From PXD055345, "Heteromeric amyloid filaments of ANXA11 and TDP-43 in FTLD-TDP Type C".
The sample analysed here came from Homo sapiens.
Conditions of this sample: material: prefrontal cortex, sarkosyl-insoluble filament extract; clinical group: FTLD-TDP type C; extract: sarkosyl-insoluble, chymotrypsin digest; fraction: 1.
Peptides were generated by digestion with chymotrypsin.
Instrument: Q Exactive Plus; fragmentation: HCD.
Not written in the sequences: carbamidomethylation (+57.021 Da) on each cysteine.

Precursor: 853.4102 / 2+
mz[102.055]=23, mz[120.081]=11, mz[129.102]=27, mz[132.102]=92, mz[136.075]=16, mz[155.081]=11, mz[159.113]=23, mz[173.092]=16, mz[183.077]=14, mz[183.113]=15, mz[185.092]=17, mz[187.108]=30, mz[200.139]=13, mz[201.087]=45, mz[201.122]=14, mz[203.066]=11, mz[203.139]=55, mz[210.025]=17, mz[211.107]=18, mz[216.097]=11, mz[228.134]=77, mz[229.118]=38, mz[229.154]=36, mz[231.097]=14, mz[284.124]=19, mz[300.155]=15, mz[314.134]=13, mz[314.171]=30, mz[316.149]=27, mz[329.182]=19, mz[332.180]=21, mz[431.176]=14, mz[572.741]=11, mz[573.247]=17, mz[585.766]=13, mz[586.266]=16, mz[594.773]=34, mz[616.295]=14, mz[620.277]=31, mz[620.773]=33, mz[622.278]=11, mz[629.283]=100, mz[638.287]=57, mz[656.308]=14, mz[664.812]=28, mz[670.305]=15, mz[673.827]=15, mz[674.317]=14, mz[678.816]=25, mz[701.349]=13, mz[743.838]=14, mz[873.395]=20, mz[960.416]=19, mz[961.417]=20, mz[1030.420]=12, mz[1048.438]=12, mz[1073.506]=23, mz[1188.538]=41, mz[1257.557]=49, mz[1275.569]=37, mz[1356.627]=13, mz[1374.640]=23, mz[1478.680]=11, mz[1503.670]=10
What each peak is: imm(E) 102.06 | y1 132.10 | int(SV-CO) 159.11 | int(EA-CO) 173.09 | int(EA-H2O) 183.08 | int(SL-H2O) 183.11 | int(SV) 187.11 | a2 200.14 | int(EA) 201.09 | int(SL) 201.12 | int(DS) 203.07 | y2 203.14 | b2-NH3 211.11 | int(NT) 216.10 | b2 228.13 | int(LD) 229.12 | int(TE) 231.10 | int(VEA) 300.16 | y3-H2O 314.17 | int(DSL) 316.15 | b3 329.18 | y3 332.18 | int(DSLD) 431.18 | b5 573.25 | b11-H2O²⁺ 585.77 | b11-NH3²⁺ 586.27 | b11²⁺ 594.77 | y12-NH3²⁺ 616.30 | b12-H2O²⁺ 629.28 | b12²⁺ 638.29 | b13-H2O²⁺ 678.82 | b6 701.35 | b14-NH3²⁺ 743.84 | b8 873.40 | b9 960.42 | b9 iso1 961.42 | b10 1073.51 | b11 1188.54 | b12-H2O 1257.56 | b12 1275.57 | b13-H2O 1356.63 | b13 1374.64 | y14 1478.68 | b14 1503.67
First choice: LNTEDKGDSLDSVEAL (confidence 99%)
PTMs: none | Precursor error: +0.3 ppm | Bonds covered: 12 of 15 | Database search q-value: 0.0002 | From protein: Spectrin alpha chain, non-erythrocytic 1 (SPTAN1, Q13813) | Taxon: Homo sapiens | Observed mass: 1704.806 Da